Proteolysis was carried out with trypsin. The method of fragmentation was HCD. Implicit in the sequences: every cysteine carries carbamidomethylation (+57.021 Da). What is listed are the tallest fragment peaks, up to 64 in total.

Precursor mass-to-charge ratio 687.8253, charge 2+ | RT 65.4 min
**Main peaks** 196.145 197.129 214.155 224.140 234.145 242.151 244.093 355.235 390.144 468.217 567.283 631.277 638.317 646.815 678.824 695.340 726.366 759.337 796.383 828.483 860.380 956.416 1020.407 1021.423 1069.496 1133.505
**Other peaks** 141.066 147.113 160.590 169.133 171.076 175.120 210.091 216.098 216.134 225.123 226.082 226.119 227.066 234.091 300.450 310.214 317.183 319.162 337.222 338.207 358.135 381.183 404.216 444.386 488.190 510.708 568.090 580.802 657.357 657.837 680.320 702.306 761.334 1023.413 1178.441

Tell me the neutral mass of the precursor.
Mass (neutral) 1373.636 Da, computed as (m/z − 1.00728) × 2.

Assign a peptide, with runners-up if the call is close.
* QLICTGAYSM(ox)SK | 0.99

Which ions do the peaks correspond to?
y1 (147.113) | a2 (214.155) | y2-H2O (216.134) | b2-H2O (224.140) | b2-NH3 (225.123) | y2 (234.145) | b2 (242.151) | y3-CH4SO (317.183) | b3-H2O (337.222) | b3-NH3 (338.207) | b3 (355.235) | y3 (381.183) | internal CTGA (390.144) | y4-CH4SO (404.216) | y4 (468.217) | y9^2 (510.708) | y5-CH4SO (567.283) | y5 (631.277) | y6-CH4SO (638.317) | p-H2O^2 (678.824) | y7-CH4SO (695.340) | y6 (702.306) | b7-H2O (726.366) | y7 (759.337) | y8-CH4SO (796.383) | y8 (860.380) | y9-CH4SO (956.416) | y9 (1020.407) | y10-CH4SO (1069.496) | y10 (1133.505)

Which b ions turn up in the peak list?
b2 and b3.